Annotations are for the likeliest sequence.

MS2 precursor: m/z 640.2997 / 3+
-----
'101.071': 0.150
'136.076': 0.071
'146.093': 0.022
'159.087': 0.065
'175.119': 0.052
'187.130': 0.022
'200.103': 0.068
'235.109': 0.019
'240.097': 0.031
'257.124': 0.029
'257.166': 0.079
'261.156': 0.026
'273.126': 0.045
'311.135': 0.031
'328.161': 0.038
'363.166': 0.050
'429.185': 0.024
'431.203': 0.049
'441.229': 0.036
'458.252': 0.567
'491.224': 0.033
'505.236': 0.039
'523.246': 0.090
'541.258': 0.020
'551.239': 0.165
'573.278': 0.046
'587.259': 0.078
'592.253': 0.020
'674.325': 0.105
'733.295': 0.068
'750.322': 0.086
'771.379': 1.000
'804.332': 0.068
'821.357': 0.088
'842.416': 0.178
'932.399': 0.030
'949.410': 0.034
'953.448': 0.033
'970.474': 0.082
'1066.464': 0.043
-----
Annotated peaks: 175.119 (y1 +R), 458.252 (y3 +PW), 573.278 (y4 +D), 674.325 (y5 +T), 771.379 (y6 +P), 842.416 (y7 +A), 970.474 (y8 +Q), 587.259 (b5), 750.322 (b6 +Y), 821.357 (b7 +A), 949.410 (b8 +Q), 441.229 (y3-NH3), 953.448 (y8-NH3), 541.258 (y9-NH3^2), 733.295 (b6-NH3), 804.332 (b7-NH3), 200.103 (internal-AQ), 235.109 (internal-YA), 257.124 (internal-QQ), 328.161 (internal-AQQ), 363.166 (internal-QYA), 429.185 (internal-NWQ), 491.224 (internal-QYAQ), 592.253 (internal-NWQY), 101.071 (Q immonium), 136.076 (Y immonium)
Sequence: ASNWQYAQQAPTDPWR, almost certain
Elemental formula: C86H119N25O26
Calculated monoisotopic mass: 1917.8758 Da
Mass error: +0.8 ppm
Matched intensity: 80%
Cleavages seen: 10 of 15
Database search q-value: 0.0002
Measured neutral mass: 1917.877 Da
Peptide ends: one end was not made by the enzyme

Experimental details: The digesting enzyme was trypsin.